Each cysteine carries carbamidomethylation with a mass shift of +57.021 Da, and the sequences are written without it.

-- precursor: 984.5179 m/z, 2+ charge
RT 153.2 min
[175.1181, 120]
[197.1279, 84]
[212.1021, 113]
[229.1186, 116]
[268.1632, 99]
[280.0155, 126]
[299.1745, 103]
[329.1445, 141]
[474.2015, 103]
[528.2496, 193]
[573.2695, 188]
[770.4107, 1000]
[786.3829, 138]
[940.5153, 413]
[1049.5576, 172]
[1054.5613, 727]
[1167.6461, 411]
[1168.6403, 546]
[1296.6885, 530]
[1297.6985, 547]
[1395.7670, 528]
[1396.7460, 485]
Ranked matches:
- MLDNVVEINGLPLEQQR: 99%
Theoretical neutral mass: 1967.0146 Da
Share of listed intensity explained: 79%
Bonds covered: 8 of 16
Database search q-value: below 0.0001
Order not shown by the fragments: M1-N4, G10-L11, P12-Q16
Annotated peaks:
  175.1181 y(1)
  229.1186 internal LD
  268.1632 internal GLP
  329.1445 internal DNV
  474.2015 b(4)
  573.2695 b(5)
  770.4107 y(6)
  940.5153 y(8)
  1054.5613 y(9)
  1167.6461 y(10)
  1168.6403 y(10) iso1
  1296.6885 y(11)
  1297.6985 y(11) iso1
  1395.7670 y(12)

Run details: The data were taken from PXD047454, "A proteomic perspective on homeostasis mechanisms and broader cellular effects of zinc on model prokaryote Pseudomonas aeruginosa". Organism of origin: Pseudomonas aeruginosa PAO1. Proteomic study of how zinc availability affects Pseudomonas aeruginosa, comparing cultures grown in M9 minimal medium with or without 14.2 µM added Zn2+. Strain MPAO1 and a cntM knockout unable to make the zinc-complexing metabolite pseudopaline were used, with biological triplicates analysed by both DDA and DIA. enzyme=trypsin. Recorded on Q Exactive.